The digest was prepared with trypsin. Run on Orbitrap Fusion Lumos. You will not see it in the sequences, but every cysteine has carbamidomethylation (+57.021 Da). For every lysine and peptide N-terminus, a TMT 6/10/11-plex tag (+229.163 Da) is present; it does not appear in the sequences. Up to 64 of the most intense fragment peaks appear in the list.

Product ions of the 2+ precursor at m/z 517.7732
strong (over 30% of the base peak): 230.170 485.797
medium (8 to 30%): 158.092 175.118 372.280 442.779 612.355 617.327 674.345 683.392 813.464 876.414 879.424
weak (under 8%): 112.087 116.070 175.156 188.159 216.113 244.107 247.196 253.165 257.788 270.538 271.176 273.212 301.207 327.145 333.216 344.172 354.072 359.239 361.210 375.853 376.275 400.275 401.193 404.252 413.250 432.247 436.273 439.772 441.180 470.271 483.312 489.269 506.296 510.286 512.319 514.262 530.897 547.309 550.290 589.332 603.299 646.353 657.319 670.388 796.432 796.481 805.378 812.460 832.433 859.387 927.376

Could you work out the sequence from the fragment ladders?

Precursor: m/z 517.7732; charge: 2+; neutral mass: 1033.532 Da.

b series, N-terminal residue first, counted from a proton (1.007):
b1 361.210: +360.203 = M with the terminal +229.16
b2 432.247: +71.037 = A
b3 489.269: +57.022 = G
b4 617.327: +128.058 = Q
b5 674.345: +57.018 = G
Difference between MH+ less water and the last b ion: 342.18 = a mass that would fit R + W

The steps fix MAGQG[342.18 Da], where a mass stands for residues that they leave open.

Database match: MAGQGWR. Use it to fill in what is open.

342.18: WR, 342.180 by calculation
Peptide mass: 1033.533 Da (calculated).

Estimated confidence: 0.98
Matched peaks:
| m/z | ion |
|---|---|
| 112.09 | imm R-NH3 |
| 158.09 | y1-NH3 |
| 175.12 | y1 |
| 230.17 | intact tag |
| 333.22 | a1 |
| 344.17 | y2-NH3 |
| 361.21 | b1 |
| 401.19 | y3-NH3 |
| 404.25 | a2 |
| 432.25 | b2 |
| 489.27 | b3 |
| 589.33 | a4 |
| 603.30 | y5 |
| 617.33 | b4 |
| 646.35 | a5 |
| 657.32 | b5-NH3 |
| 674.35 | b5 |